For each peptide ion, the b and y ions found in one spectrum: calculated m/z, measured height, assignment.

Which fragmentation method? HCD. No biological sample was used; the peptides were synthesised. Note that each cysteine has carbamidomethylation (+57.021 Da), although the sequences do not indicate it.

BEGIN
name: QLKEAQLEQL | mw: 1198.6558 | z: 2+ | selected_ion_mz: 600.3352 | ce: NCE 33
#m/z (Th),int,Annotation
132.102,18,y1
242.150,100,b2
260.160,34,y2
349.695,7,b6(2+)
370.245,3,b3
389.203,5,y3
406.237,7,b7(2+)
470.759,7,b8(2+)
499.287,7,b4
502.287,1,y4
534.788,3,b9(2+)
570.325,33,b5
698.383,30,b6
811.467,19,b7
940.510,19,b8
958.520,8,y8
1068.568,2,b9
1071.604,2,y9
END

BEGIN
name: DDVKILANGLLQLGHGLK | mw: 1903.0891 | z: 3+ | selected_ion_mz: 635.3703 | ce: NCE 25
#m/z (Th),int,Annotation
147.113,22,y1
231.061,10,b2
260.197,6,y2
317.218,18,y3
330.130,18,b3
376.724,28,y7(2+)
433.266,56,y8(2+)
454.277,12,y4
458.225,12,b4
463.751,42,b9(2+)
511.299,76,y5
518.319,10,y10(2+)
520.293,34,b10(2+)
571.309,14,b5
575.341,6,y11(2+)
576.835,24,b11(2+)
610.859,24,y12(2+)
624.383,66,y6
640.864,24,b12(2+)
667.401,52,y13(2+)
684.393,12,b6
697.406,16,b13(2+)
723.943,78,y14(2+)
752.441,100,y7
755.430,18,b7
787.991,56,y15(2+)
794.446,20,b15(2+)
822.957,10,b16(2+)
837.525,18,y16(2+)
865.525,74,y8
879.499,30,b17(2+)
926.494,58,b9
1035.631,8,y10
1039.578,46,b10
1152.662,12,b11
END

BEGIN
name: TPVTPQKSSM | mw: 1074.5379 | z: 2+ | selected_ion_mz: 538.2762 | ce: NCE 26
#m/z (Th),int,Annotation
150.058,10,y1
199.108,23,b2
237.090,10,y2
298.176,31,b3
324.122,3,y3
339.168,13,y6(2+)
389.692,3,y7(2+)
399.224,43,b4
420.235,3,b8(2+)
439.226,4,y8(2+)
452.217,6,y4
463.751,9,b9(2+)
487.752,54,y9(2+)
580.276,2,y5
624.335,5,b6
677.329,100,y6
752.430,6,b7
778.376,54,y7
839.462,7,b8
877.445,26,y8
926.494,8,b9
974.498,3,y9
END

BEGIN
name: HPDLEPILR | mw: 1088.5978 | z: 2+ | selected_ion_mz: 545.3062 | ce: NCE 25
#m/z (Th),int,Annotation
175.119,4,y1
235.119,38,b2
350.146,2,b3
463.230,1,b4
476.777,100,y8(2+)
498.340,13,y4
592.273,4,b5
627.382,4,y5
740.466,9,y6
855.493,24,y7
915.493,1,b8
952.546,27,y8
END

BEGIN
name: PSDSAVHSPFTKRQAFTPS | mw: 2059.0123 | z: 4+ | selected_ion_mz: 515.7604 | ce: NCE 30
#m/z (Th),int,Annotation
106.050,2,y1
185.092,12,b2
203.103,100,y2
300.119,6,b3
304.150,5,y3
347.661,18,b7(2+)
387.151,2,b4
391.177,19,b8(2+)
458.188,5,b5
513.238,1,b10(2+)
518.283,8,y9(2+)
537.274,3,b15(3+)
557.257,8,b6
586.297,9,b16(3+)
587.641,1,y16(3+)
619.980,38,b17(3+)
640.343,3,y11(2+)
683.859,3,y12(2+)
694.315,4,b7
781.348,3,b8
837.442,5,y15(2+)
878.942,2,b16(2+)
880.958,13,y16(2+)
END

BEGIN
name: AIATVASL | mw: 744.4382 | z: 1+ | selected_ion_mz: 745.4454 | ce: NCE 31
#m/z (Th),int,Annotation
185.128,73,b2
219.134,35,y2
256.166,68,b3
290.171,24,y3
357.213,100,b4
456.282,27,b5
527.319,16,b6
END